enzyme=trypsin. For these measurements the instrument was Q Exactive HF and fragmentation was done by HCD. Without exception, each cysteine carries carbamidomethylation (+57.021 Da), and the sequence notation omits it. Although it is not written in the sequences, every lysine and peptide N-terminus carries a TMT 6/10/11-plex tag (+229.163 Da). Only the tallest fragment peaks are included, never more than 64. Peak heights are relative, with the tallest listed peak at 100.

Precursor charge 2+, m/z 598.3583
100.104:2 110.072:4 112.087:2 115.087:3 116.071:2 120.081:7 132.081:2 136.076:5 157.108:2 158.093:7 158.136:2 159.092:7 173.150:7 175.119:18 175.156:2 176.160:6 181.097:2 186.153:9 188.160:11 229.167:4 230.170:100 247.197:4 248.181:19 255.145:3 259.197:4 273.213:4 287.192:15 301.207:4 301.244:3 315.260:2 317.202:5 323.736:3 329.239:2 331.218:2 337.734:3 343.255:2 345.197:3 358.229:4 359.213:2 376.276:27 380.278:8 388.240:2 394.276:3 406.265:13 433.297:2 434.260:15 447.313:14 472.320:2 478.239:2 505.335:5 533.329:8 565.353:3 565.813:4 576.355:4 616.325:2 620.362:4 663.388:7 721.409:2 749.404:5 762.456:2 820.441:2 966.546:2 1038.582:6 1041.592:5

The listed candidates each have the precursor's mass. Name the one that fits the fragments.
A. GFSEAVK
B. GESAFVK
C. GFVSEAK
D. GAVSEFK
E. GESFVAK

C.

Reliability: confident, 99%
Ions assigned: 230.170 = tag ion | 376.276 = y1+ | 434.260 = b2+ | 287.192 = b1+ | 447.313 = y2+ | 406.265 = a2+ | 533.329 = b3+ | 120.081 = imm(F) | 663.388 = y4+ | 749.404 = b5+ | 505.335 = a3+ | 259.197 = a1+ | 620.362 = b4+ | 576.355 = y3+ | 721.409 = a5+ | 820.441 = b6+ | 762.456 = y5+